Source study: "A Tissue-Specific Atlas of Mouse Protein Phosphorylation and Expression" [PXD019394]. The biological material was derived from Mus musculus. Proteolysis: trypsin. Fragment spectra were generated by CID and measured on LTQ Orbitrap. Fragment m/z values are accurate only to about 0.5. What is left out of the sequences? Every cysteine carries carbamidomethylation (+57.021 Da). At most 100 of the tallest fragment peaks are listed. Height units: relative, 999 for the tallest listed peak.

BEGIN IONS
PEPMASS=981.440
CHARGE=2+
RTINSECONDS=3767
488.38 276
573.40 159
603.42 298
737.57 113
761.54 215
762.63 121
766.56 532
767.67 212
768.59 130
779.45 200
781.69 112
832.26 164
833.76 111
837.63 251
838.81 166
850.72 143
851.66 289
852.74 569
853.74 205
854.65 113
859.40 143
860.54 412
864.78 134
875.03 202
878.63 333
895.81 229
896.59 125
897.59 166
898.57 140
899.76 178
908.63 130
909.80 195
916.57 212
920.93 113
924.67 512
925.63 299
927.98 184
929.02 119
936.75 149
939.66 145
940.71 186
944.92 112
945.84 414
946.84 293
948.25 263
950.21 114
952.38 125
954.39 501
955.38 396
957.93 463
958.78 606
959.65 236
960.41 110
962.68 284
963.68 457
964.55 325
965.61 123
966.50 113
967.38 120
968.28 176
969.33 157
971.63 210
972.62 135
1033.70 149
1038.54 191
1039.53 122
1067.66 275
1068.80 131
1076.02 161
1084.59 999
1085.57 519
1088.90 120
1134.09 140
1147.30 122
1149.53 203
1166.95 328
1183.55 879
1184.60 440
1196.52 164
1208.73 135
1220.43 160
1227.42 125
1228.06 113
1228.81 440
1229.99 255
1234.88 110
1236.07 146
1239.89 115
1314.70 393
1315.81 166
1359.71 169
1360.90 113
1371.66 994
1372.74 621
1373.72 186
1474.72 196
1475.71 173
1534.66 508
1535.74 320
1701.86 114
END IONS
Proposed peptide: IGEGAYGMVCSAYDNLNK
Confidence: 0.99
Elemental formula: C83H128N22O29S2
Intensity explained: 45%
Neutral mass: 1960.865 Da
Order not shown by the fragments: I1-E3, G4-A5, N15-L16, N17-K18
Peak assignments:
* 1084.59 = y9
* 1371.66 = y12
* 1183.55 = y10
* 1372.74 = y12+i
* 766.56 = y6
* 1085.57 = y9+i
* 924.67 = y8
* 1534.66 = y13
* 1184.60 = y10+i
* 860.54 = b9-H2O
* 1314.70 = y11
* 878.63 = b9
* 1535.74 = y13+i
* 925.63 = y8+i
* 603.42 = y5
* 488.38 = y4
* 837.63 = y7
* 761.54 = b8-H2O
* 767.67 = y6+i
* 779.45 = b8
* 1474.72 = b14
* 1038.54 = b10
* 1475.71 = b14+i
* 1359.71 = b13
* 838.81 = y7+i
* 1315.81 = y11+i
* 832.26 = y15²⁺
* 1196.52 = b12
* 573.40 = b6-H2O
* 1039.53 = b10+i
* 762.63 = b8-H2O+i
* 1701.86 = b16
* 1360.90 = b13+i